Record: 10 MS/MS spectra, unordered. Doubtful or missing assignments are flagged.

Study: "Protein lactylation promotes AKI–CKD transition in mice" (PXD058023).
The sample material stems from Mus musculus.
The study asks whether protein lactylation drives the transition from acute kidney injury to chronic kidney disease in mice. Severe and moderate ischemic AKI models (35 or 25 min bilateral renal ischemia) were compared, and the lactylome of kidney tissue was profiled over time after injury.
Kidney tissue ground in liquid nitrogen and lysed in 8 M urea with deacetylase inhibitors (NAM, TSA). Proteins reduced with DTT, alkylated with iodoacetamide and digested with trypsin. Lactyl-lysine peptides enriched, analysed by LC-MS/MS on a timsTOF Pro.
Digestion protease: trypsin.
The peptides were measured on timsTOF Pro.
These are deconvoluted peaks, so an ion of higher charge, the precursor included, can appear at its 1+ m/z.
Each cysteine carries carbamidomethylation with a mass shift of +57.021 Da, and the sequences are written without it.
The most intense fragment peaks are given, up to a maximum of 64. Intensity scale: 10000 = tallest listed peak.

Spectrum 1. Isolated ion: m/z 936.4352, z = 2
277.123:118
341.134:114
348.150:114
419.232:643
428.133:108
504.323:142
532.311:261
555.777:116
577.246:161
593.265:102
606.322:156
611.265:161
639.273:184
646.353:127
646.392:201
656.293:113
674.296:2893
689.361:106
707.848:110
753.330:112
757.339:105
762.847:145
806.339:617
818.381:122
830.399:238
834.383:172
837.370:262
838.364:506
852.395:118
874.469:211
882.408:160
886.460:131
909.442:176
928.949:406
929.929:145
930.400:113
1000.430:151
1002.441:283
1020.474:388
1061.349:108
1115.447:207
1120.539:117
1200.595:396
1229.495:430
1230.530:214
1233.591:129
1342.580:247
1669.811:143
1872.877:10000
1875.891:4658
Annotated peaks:
  806.339 y6
  1020.474 y7 +K[+86.0368]
  1233.591 y9 +NV
  762.847 y12++ +AGY
  277.123 b2 +EF
  348.150 b3 +A
  639.273 b6 +AGY
  753.330 b7 +N
  852.395 b8 +V
  1002.441 y7-H2O
  834.383 b8-H2O
  656.293 b11-NH3++
Plausible peptides:
1) EFAAGYNVK[+86.0368]FDM[+15.9949]YSK [40%]

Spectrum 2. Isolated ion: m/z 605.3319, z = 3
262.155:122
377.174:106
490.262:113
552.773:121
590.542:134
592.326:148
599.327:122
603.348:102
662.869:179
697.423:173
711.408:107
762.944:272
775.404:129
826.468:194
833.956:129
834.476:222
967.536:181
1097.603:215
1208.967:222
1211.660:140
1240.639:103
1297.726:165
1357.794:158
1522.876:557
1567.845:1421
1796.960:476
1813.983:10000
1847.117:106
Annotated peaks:
  262.155 y2 +SR
  377.174 y3 +D
  490.262 y4 +L
  603.348 y5 +L
  1240.639 y11
  1567.845 y13 +K[+86.0368]L
  833.956 y14++ +V
  711.408 b5
  1097.603 b9
  1211.660 b10 +N
  662.869 b11++ +L
  599.327 parent-H2O+++
  1813.983 parent
Plausible peptides:
1) FVK[+86.0368]LHTLGDNLLDSR [85%]

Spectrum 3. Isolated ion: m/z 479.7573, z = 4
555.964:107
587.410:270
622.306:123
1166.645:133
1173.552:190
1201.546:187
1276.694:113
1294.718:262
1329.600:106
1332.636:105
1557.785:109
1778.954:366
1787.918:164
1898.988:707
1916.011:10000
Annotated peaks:
  587.410 y4
  1166.645 y9
  1294.718 y10 +Q
  555.964 y13+++ +SFH
  1778.954 y14 +I
  622.306 b5
  1201.546 b10
  1329.600 b11 +Q
  1276.694 y10-H2O
  1173.552 a10
  1916.011 parent
Plausible peptides:
1) HISFHQEQGHQLLK[+86.0368]K [35%]

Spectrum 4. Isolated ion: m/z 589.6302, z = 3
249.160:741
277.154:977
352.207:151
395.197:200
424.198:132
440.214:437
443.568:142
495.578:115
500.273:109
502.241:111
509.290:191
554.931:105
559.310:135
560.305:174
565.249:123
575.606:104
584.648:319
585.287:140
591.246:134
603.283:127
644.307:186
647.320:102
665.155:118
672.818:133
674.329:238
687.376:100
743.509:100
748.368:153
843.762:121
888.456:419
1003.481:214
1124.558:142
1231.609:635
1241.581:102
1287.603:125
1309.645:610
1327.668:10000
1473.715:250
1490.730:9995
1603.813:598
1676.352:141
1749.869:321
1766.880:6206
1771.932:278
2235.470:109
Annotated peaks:
  674.329 y6
  888.456 y7 +K[+86.0368]
  1003.481 y8 +D
  502.241 y8++
  1327.668 y11 +PNI
  1490.730 y12 +Y
  1603.813 y13 +L
  277.154 b2 +YL
  440.214 b3 +Y
  1309.645 y11-H2O
  1473.715 y12-NH3
  249.160 a2
  1766.880 parent
Plausible peptides:
1) YLYPNIDK[+86.0368]DHAFGK [40%]

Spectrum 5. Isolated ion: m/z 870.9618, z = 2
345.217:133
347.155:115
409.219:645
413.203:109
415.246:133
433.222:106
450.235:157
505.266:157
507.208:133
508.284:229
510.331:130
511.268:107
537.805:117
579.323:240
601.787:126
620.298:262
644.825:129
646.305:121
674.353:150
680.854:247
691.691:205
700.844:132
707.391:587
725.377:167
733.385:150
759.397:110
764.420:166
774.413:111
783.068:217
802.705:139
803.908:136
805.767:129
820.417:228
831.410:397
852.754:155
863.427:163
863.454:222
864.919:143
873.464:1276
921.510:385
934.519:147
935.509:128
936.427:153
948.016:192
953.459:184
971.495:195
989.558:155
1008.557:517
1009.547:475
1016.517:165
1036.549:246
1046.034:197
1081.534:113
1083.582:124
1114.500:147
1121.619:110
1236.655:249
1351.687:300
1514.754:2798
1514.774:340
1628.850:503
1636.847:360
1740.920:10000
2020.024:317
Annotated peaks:
  409.219 y3 +AYR
  508.284 y4 +V
  579.323 y5 +A
  707.391 y6 +Q
  921.510 y7 +K[+86.0368]
  1008.557 y8 +S
  1121.619 y9 +L
  1236.655 y10 +D
  1351.687 y11 +D
  1514.754 y12 +Y
  505.266 b4
  620.298 b5 +D
  733.385 b6 +L
  820.417 b7 +S
  1016.517 b8-H2O
  1740.920 parent
  507.208 internal IYDD
Plausible peptides:
1) IIYDDLSK[+86.0368]QAVAYR [90%]

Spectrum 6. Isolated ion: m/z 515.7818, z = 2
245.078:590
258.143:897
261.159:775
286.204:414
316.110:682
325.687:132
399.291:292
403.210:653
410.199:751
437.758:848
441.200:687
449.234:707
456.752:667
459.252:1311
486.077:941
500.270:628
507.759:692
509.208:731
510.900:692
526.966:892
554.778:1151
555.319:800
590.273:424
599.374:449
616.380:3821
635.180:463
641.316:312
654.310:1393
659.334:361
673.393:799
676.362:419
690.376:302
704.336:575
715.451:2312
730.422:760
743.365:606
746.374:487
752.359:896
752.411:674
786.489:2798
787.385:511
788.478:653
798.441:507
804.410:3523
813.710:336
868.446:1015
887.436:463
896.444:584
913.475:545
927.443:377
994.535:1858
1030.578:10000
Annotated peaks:
  616.380 y4
  715.451 y5 +V
  786.489 y6 +A
  245.078 b2 +DE
  743.365 b6
Plausible peptides:
1) DEAVNK[+86.0368]IR [90%]

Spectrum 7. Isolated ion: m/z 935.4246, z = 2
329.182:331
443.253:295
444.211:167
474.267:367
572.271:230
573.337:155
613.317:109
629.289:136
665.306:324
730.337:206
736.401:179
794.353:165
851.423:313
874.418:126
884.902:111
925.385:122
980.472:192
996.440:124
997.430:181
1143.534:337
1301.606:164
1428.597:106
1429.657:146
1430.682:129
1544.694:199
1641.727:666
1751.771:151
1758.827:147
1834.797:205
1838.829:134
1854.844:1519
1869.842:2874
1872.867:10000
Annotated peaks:
  665.306 y5
  794.353 y6 +E
  925.385 y7 +M
  996.440 y8 +A
  1641.727 y13
  443.253 b3 +VEK[+86.0368]
  874.418 b7
  613.317 b5-H2O
  1869.842 parent
Plausible peptides:
1) VEK[+86.0368]STNEAMEWMNSK [40%]

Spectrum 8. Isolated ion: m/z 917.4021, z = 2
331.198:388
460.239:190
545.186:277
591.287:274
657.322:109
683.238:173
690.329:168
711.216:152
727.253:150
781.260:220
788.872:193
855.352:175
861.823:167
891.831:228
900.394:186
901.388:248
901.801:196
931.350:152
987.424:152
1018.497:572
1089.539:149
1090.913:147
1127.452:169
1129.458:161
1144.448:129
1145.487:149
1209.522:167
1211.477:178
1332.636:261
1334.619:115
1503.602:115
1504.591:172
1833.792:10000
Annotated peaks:
  331.198 y3 +PSK
  460.239 y4 +E
  690.329 y6 +TE
  1018.497 y8 +NK[+86.0368]
  1089.539 y9 +A
  1332.636 y11 +NE
  1503.602 b12
  727.253 b6-H2O
  1127.452 b9-NH3
  1833.792 parent
Plausible peptides:
1) EEQDNEANK[+86.0368]TEEPSK [40%]

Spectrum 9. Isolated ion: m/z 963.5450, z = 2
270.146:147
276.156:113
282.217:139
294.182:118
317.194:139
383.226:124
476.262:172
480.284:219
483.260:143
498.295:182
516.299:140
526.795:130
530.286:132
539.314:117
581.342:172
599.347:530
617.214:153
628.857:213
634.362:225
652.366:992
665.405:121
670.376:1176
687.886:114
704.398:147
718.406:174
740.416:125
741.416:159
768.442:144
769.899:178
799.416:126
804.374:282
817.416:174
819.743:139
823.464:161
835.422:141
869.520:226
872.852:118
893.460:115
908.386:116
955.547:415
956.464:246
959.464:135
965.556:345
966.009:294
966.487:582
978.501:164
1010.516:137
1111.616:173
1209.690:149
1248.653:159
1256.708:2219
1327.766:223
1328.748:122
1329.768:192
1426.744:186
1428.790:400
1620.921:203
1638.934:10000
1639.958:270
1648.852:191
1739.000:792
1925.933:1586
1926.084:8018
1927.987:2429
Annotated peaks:
  276.156 y2 +EK
  476.262 y4 +TV
  718.406 y6 +EL
  516.299 y8++ +K[+86.0368]V
  1256.708 y10 +PQ
  628.857 y10++
  1327.766 y11 +A
  1428.790 y12 +T
  1638.934 y14 +PL
  869.520 y15++ +V
  498.295 b5
  599.347 b6 +T
  670.376 b7 +A
  1620.921 y14-H2O
  270.146 b3-H2O
  480.284 b5-H2O
  652.366 b7-H2O
  1926.084 parent
Plausible peptides:
1) TSVPLTAPQK[+86.0368]VELTVEK [85%]

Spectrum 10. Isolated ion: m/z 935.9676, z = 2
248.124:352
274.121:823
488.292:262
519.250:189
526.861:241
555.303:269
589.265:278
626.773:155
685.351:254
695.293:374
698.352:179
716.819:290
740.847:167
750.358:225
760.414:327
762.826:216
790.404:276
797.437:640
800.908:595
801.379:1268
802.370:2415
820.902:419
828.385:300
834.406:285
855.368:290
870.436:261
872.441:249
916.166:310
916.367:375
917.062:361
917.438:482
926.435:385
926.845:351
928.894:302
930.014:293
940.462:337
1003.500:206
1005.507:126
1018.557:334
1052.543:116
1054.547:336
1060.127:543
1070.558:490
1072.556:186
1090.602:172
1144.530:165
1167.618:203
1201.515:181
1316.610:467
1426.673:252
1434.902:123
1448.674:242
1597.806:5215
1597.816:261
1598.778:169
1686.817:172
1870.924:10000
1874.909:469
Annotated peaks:
  519.250 y4
  801.379 y7 +PAN
  1316.610 y11
  1597.806 y14 +PAL
  274.121 b2 +CI
  555.303 b5 +PAL
  870.436 b8 +DSL
  1070.558 b9 +K[+72.0211]
  1167.618 b10 +P
  790.404 y14-H2O++
  1052.543 b9-H2O
  1870.924 parent
Plausible peptides:
1) CIPALDSLK[+72.0211]PANEDQK [25%]